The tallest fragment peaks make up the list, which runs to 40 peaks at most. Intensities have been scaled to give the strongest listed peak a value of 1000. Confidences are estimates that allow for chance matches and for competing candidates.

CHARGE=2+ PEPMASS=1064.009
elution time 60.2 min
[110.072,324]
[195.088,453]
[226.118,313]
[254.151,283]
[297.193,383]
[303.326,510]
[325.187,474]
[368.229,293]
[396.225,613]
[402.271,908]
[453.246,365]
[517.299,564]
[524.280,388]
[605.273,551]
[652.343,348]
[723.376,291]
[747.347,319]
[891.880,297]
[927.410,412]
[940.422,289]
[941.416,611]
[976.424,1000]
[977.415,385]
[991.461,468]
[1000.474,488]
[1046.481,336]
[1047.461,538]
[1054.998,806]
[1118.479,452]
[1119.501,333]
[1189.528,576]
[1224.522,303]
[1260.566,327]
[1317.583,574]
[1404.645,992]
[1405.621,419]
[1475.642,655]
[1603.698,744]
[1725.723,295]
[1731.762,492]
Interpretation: AGPVAGAGAASGAAAAGGDAAAEEEK
Confidence in the match: 0.90
Runners-up: none close
PTMs: none | Elemental formula: C86H139N27O36 | Intensity explained: 64% | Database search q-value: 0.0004 | Specificity: one end was not made by the enzyme | Order taken from the database: A1-P3, G8-A9, G17-D19, A22-K26
Assignments:
[110.072,324] = ?
[195.088,453] = ?
[226.118,313] = b3
[254.151,283] = internal-GPV
[297.193,383] = a4
[303.326,510] = ?
[325.187,474] = b4
[368.229,293] = a5
[396.225,613] = b5
[402.271,908] = ?
[453.246,365] = b6
[517.299,564] = ?
[524.280,388] = b7
[605.273,551] = y5
[652.343,348] = b9
[723.376,291] = b10
[747.347,319] = y7
[891.880,297] = ?
[927.410,412] = ?
[940.422,289] = ?
[941.416,611] = ?
[976.424,1000] = y10
[977.415,385] = ?
[991.461,468] = y24-NH3++
[1000.474,488] = ?
[1046.481,336] = ?
[1047.461,538] = y11
[1054.998,806] = precursor-H2O++
[1118.479,452] = y12
[1119.501,333] = ?
[1189.528,576] = y13
[1224.522,303] = ?
[1260.566,327] = y14
[1317.583,574] = y15
[1404.645,992] = y16
[1405.621,419] = ?
[1475.642,655] = y17
[1603.698,744] = y19
[1725.723,295] = ?
[1731.762,492] = y21

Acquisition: The sample was digested using trypsin. The experiment used HCD for fragmentation.